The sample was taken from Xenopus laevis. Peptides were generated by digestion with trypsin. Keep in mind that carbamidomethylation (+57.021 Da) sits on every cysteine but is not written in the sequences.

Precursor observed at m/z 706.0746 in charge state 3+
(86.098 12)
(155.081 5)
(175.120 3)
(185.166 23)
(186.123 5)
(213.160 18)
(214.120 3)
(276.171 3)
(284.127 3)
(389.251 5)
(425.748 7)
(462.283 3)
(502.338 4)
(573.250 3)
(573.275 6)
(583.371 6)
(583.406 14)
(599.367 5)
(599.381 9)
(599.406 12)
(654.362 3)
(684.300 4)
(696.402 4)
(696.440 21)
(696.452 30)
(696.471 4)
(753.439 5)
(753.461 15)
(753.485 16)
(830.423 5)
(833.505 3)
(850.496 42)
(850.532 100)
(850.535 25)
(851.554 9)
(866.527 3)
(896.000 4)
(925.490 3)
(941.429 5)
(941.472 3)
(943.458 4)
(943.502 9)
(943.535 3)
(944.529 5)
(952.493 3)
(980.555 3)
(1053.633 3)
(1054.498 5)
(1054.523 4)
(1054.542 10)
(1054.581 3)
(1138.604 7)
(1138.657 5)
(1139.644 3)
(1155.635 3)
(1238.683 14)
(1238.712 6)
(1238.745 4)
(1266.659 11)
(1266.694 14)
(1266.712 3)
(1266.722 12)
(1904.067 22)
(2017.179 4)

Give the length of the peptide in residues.
Peptide length = 21 residues.

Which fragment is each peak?
175.120: y1 +R; 276.171: y2 +T; 389.251: y3 +I; 502.338: y4 +L; 599.381: y5 +P; 696.440: y6 +P; 753.461: y7 +G; 850.532: y8 +P; 425.748: y8^2+; 896.000: y18^2+; 1904.067: y19 +L; 952.493: y19^2+; 2017.179: y20 +L; 213.160: b2 +VL; 583.406: b5 +LTR; 866.527: b8 +PGE; 462.283: b9^2+ +G; 980.555: b10 +G; 1138.604: b12 +TG; 1266.694: b13 +Q; 186.123: y3-H2O^2+; 833.505: y8-NH3; 943.502: y19-H2O^2+; 185.166: a2; 1238.683: a13; 155.081: PG internal; 284.127: PGE internal; 86.098: immonium L/I

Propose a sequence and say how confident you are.
VLLTRPGEGGTGQPGPPLITR - 0.99